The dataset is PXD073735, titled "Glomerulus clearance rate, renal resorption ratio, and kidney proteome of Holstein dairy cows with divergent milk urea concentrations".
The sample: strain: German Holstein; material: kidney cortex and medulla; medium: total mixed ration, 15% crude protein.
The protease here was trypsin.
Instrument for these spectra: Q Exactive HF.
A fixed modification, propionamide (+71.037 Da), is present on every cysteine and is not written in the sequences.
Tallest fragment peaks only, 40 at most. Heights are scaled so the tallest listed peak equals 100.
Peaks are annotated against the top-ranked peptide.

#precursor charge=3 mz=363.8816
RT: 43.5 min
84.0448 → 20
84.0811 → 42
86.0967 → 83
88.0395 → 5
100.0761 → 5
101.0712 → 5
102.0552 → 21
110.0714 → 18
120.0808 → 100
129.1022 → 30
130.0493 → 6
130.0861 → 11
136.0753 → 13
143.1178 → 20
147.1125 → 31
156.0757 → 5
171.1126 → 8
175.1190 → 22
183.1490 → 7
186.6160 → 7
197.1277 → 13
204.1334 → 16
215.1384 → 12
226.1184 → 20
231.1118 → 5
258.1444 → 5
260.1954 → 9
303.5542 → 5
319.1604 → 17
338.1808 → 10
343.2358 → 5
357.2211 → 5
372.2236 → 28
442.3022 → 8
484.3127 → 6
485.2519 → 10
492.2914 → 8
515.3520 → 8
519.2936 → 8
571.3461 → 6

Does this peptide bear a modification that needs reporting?
The answer is no.

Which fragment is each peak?
120.0808 [imm F], 86.0967 [imm L/I], 84.0811 [imm K-NH3], 147.1125 [y1], 129.1022 [y1-H2O], 372.2236 [y3], 102.0552 [imm E], 226.1184 [internal-PQ], 84.0448 [imm E-H2O], 197.1277 [internal-TL-H2O], 215.1384 [internal-TL], 130.0861 [y1-NH3], 442.3022 [b4], 519.2936 [y4], 186.6160 [y3++], 571.3461 [b5], 343.2358 [b3], 258.1444 [y2-NH3], 101.0712 [imm Q]

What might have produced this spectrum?
KTLVEFPQK - 99%

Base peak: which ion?
That peak, m/z 120.0808, is imm F: the immonium ion of phenylalanine.